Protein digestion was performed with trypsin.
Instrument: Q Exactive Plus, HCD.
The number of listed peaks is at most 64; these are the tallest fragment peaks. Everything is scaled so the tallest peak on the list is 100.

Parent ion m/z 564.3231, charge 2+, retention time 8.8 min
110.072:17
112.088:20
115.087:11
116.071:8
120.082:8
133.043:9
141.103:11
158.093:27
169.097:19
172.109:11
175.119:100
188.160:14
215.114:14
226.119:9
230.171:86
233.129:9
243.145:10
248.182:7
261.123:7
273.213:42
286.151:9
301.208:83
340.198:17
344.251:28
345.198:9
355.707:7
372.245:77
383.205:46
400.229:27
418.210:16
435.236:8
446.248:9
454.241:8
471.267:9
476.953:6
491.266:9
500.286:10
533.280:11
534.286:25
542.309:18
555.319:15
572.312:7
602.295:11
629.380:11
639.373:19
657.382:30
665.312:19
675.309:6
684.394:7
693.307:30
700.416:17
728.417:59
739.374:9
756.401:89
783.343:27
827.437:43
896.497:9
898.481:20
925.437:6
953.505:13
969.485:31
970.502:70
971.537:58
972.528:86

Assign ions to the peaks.
y1 +R (175.12), y4 +PAG (400.23), y5 +A (471.27), y6 +T (572.31), y8 +PS (756.40), y9 +A (827.44), b1 +[+229.1629]-A (301.21), b2 +A (372.25), b5 +PST (657.38), b6 +A (728.42), b8 +PA (896.50), y1-NH3 (158.09), y2-NH3 (215.11), y3-NH3 (286.15), y4-NH3 (383.21), y5-NH3 (454.24), y8-NH3 (739.37), b5-H2O (639.37), a1 (273.21), a2 (344.25), a5 (629.38), a6 (700.42), prec-H2O 2+ (555.32), internal AP-CO (141.10), internal AP (169.10), internal PAG (226.12), imm. R-NH3 (112.09), tag ion (230.17)

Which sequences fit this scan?
[+229.1629]-AAPSTAPAGR
ID confidence: very high, 99%
Close rivals: -

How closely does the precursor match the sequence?
The m/z calculates to 564.3222, so the error is +1.7 ppm.